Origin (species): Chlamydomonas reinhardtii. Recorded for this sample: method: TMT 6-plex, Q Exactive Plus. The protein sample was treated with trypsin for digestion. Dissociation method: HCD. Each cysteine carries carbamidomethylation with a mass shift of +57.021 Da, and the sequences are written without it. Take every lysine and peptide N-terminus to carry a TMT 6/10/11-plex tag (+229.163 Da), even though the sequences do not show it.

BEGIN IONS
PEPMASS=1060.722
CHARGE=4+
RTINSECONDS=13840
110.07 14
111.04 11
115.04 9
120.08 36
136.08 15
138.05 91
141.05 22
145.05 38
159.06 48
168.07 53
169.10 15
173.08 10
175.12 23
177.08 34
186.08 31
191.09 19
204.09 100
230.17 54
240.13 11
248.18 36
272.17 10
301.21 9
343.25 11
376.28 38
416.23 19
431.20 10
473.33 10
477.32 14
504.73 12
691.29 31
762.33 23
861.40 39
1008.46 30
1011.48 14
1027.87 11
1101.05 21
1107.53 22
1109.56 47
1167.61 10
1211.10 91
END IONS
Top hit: ADCDAVFVFSGAGNTTK carrying about 2020 Da of N-glycan of unsettled composition, taking the precursor as the M+2 isotope peak (90%)
Neutral mass: 4238.859 Da
Ions assigned:
* 376.28 = y1 +K
* 477.32 = y2 +T
* 301.21 = b1 +A
* 416.23 = b2 +D
* 691.29 = b4 +CD
* 762.33 = b5 +A
* 861.40 = b6 +V
* 1008.46 = b7 +F
* 1107.53 = b8 +V
* 138.05 = ox HexNAc fragment
* 168.07 = ox HexNAc-2H2O
* 186.08 = ox HexNAc-H2O
* 204.09 = ox HexNAc
* 1109.56 = Y0^2+
* 1211.10 = Y1^2+
* 120.08 = immonium F
* 230.17 = cleaved tag